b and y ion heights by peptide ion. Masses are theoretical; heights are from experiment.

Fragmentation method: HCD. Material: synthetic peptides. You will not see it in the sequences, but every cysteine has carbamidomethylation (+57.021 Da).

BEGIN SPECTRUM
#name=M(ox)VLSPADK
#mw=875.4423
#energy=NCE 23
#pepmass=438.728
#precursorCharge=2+
# m/z;rel. int.;assignment
147.113;5.0;y1
247.111;34.0;b2
262.140;4.0;y2
315.676;2.0;y6(2+)
360.195;18.0;b3
430.230;38.0;y4
447.227;3.0;b4
517.262;44.0;y5
630.346;100.0;y6
729.414;10.0;y7
END SPECTRUM

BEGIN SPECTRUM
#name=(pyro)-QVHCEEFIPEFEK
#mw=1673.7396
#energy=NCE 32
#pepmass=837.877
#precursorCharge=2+
# m/z;rel. int.;assignment
147.113;23.0;y1
276.155;13.0;y2
348.167;43.0;b3
423.224;36.0;y3
508.197;24.0;b4
552.266;7.0;y4
637.240;27.0;b5
649.319;100.0;y5
732.827;6.0;y11(2+)
762.403;7.0;y6
766.282;64.0;b6
909.472;5.0;y7
913.351;72.0;b7
1026.435;31.0;b8
1038.514;3.0;y8
1167.557;5.0;y9
1252.530;5.0;b10
1327.588;6.0;y10
END SPECTRUM

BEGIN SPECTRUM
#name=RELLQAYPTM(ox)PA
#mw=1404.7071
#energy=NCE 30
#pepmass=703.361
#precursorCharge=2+
# m/z;rel. int.;assignment
187.108;100.0;y2
334.143;12.0;y3
356.211;2.0;b6(2+)
435.191;1.0;y4
437.743;5.0;b7(2+)
486.269;1.0;b8(2+)
512.319;2.0;b4
532.244;21.0;y5
536.793;2.0;b9(2+)
610.311;2.0;b10(2+)
640.378;6.0;b5
695.307;3.0;y6
711.415;13.0;b6
874.478;55.0;b7
1072.579;7.0;b9
1219.614;26.0;b10
END SPECTRUM

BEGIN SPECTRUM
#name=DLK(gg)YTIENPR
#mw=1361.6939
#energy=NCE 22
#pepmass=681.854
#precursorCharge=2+
# m/z;rel. int.;assignment
175.119;1.0;y1
229.118;3.0;b2
272.172;18.0;y2
386.215;18.0;y3
471.256;83.0;b3
515.257;21.0;y4
567.799;87.0;y8(2+)
624.341;15.0;y9(2+)
628.341;20.0;y5
634.320;29.0;b4
729.389;55.0;y6
735.367;9.0;b5
848.451;8.0;b6
892.452;100.0;y7
977.494;7.0;b7
1091.537;7.0;b8
1134.590;5.0;y8
END SPECTRUM

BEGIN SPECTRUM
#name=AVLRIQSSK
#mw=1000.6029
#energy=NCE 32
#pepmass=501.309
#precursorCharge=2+
# m/z;rel. int.;assignment
147.113;100.0;y1
171.113;47.0;b2
234.145;47.0;y2
284.197;4.0;b3
321.177;48.0;y3
341.224;4.0;b6(2+)
359.714;1.0;y6(2+)
384.740;4.0;b7(2+)
416.256;31.0;y7(2+)
440.298;30.0;b4
449.235;8.0;y4
465.790;26.0;y8(2+)
553.382;16.0;b5
562.320;14.0;y5
681.441;55.0;b6
718.421;15.0;y6
768.473;42.0;b7
831.505;61.0;y7
855.505;46.0;b8
930.573;5.0;y8
END SPECTRUM